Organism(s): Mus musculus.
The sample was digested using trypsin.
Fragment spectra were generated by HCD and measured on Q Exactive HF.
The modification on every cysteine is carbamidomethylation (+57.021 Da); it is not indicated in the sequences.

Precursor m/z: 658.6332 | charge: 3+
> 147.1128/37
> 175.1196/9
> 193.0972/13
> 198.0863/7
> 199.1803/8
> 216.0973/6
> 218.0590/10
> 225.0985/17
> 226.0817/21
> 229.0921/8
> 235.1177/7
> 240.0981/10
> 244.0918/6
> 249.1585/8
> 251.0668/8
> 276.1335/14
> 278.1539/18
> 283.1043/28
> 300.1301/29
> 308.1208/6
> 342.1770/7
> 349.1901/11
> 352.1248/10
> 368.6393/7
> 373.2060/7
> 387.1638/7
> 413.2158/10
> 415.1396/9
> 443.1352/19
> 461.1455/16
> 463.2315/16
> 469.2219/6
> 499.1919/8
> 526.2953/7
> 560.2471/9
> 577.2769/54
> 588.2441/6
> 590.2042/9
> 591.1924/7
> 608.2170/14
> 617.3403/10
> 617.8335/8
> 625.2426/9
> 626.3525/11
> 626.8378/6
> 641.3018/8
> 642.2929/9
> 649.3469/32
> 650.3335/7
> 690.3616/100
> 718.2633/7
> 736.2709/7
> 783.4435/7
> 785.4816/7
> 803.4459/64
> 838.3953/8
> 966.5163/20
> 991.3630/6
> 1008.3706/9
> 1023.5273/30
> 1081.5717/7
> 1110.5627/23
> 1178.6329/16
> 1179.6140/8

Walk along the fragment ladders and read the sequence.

Neutral precursor mass: 1972.878 Da, from m/z 658.6332 at charge 3+.

In the y series, reading runs from the C-terminus and begins at water plus a proton (19.018):
y1 147.1128: +128.0950 = K
y2 278.1539: +131.0411 = M
y3 349.1901: +71.0362 = A
y4 463.2315: +114.0414 = N
y5 577.2769: +114.0454 = N
y6 690.3616: +113.0847 = L/I
y7 803.4459: +113.0843 = L/I
y8 966.5163: +163.0704 = Y
y9 1023.5273: +57.0110 = G
y10 1110.5627: +87.0354 = S
Spacing between the final y ion and MH+: 863.32 = a gap of unknown composition

b series from the N-terminal end, starting value H+ (1.007):
b2 244.0918: +243.0845 = a gap that may be D + Q, or E + N, or G + W (this step gives no order)
b4 461.1455: +217.0537 = a gap that may be C(+57.02) + G (this step gives no order)
b5 608.2170: +147.0715 = F
b6 736.2709: +128.0539 = Q

From b 736.2709, y 1110.5627 and the neutral mass: 128.06 = Q

Putting the steps together: (243.0845 Da)(217.0537 Da)FQQSGYLLNNAMK. This is not a full sequence. Mass does not tell L from I, so L stands for either.

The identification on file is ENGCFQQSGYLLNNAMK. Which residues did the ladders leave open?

243.0845: EN, 243.086 by calculation
217.0537: GC(cam), 217.052 by calculation
Peptide mass: 1972.877 Da (calculated).

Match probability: 99%
Peak assignments:
y6 690.36
y7 803.45
y5 577.28
y1 147.11
y9 1023.53
int(NNA) 300.13
b3-H2O 283.10
y10 1110.56
b2-H2O 226.08
y8 966.52
b4-H2O 443.14
y2 278.15
b4 461.15
y4 463.23
int(FQ) 276.13
b5 608.22
y3 349.19
int(GC) 218.06
int(LNNA) 413.22
y5-NH3 560.25
b5-H2O 590.20
int(NN) 229.09
int(LNN) 342.18
b6 736.27
b6-H2O 718.26
b5-NH3 591.19
b9-NH3 991.36
a2 216.10
b2 244.09